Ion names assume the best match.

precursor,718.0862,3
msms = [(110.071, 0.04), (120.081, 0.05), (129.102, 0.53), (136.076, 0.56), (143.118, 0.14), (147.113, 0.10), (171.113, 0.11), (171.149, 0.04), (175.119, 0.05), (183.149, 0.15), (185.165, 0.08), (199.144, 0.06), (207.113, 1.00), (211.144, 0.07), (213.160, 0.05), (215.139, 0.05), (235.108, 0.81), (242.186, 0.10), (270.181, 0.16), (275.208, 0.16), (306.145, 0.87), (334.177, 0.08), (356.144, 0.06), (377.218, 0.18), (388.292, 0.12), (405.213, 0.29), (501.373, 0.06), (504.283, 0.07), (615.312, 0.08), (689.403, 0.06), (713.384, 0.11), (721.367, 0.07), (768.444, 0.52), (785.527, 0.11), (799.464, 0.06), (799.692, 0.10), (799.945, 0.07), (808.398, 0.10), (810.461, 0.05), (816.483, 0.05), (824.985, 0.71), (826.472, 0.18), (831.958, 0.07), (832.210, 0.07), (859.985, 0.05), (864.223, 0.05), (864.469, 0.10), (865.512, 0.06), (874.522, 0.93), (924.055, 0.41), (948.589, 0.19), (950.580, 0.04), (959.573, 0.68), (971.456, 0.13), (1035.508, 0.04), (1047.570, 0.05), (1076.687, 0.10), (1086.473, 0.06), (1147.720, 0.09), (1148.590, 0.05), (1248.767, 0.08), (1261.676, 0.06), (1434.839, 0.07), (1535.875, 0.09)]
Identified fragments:
147.113	y1
275.208	y2
388.292	y3
501.373	y4
785.527	y7
948.589	y8
1076.687	y9
1147.720	y10
1248.767	y11
689.403	y12(2+)
1434.839	y13
1535.875	y14
768.444	y14(2+)
824.985	y15(2+)
874.522	y16(2+)
924.055	y17(2+)
959.573	y18(2+)
235.108	b2
306.145	b3
405.213	b4
504.283	b5
129.102	y1-18
865.512	y16-18(2+)
207.113	a2
377.218	a4
143.118	int AV-28
171.113	int AV
171.149	int VV-28
185.165	int VI-28
199.144	int VV
213.160	int VI
215.139	int IT
242.186	int LK
270.181	int AVV
334.177	int YAV
136.076	immonium Y
Matches:
  AYAVVITGETAKYGNIILKK, 0.99
Mods: none; Molecular formula: C100H166N24O28; Theoretical neutral mass: 2151.2303 Da; Share of listed intensity explained: 83%; Organism: Akkermansia muciniphila

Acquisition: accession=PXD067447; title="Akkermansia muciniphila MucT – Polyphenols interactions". Organism: Akkermansia muciniphila ATCC BAA-835. Experimental condition: strain: MucT (ATCC BAA-835); material: cells; medium: basal medium; treatment: vehicle control; time: 21 h. The protease here was trypsin. The peptide ions were fragmented by HCD; the mass spectrometer was Orbitrap Exploris 480.